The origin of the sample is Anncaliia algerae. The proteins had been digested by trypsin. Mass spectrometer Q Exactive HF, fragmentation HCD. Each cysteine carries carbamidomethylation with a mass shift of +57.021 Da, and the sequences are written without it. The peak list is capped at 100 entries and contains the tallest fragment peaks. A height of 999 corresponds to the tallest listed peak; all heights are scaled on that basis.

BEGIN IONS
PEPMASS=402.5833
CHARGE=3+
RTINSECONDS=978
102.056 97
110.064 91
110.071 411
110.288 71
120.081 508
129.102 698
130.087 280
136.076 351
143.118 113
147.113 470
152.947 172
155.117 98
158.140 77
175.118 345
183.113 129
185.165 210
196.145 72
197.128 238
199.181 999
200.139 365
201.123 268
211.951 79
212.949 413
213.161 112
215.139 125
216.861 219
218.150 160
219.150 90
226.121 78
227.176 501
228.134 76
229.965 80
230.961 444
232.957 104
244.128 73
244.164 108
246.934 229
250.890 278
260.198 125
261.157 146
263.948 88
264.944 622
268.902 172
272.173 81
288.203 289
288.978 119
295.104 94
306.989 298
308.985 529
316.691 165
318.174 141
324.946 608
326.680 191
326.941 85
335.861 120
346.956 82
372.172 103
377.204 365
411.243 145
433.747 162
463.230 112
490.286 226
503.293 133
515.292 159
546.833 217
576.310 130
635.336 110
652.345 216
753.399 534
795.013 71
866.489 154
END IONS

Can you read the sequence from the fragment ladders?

The precursor, m/z 402.5833 with charge state 3+, has neutral mass 1204.728 Da.

The y ladder begins at 19.018 (water plus a proton) and is read from the C-terminus:
y1 147.113: +128.095 = K
y2 244.164: +97.051 = P
y4 515.292: +271.128 = a gap, perhaps D + R
y5 652.345: +137.053 = H
y6 753.399: +101.054 = T
y7 866.489: +113.090 = L/I
Beyond the last y ion, up to the whole peptide (MH+): 339.25 = residues not identified by this step

From these steps alone: <339.25>LTH<271.128>PK. Mass does not tell L from I, so L stands for either.

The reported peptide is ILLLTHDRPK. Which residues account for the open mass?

ILL accounts for the 339.25 gap (calc. 339.252).
DR accounts for the 271.128 gap (calc. 271.128).
Total: 1204.729 Da calculated, 1204.728 Da from the precursor.

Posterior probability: 99%
Matched peaks: 199.18 a(2); 129.10 y(1)-H2O; 753.40 y(6); 227.18 b(2); 147.11 y(1); 110.07 imm(H); 377.20 y(6)²⁺; 130.09 y(1)-NH3; 490.29 y(8)²⁺; 546.83 y(9)²⁺; 652.35 y(5); 326.68 y(5)²⁺; 433.75 y(7)²⁺; 515.29 y(4); 866.49 y(7); 635.34 y(5)-NH3; 244.16 y(2)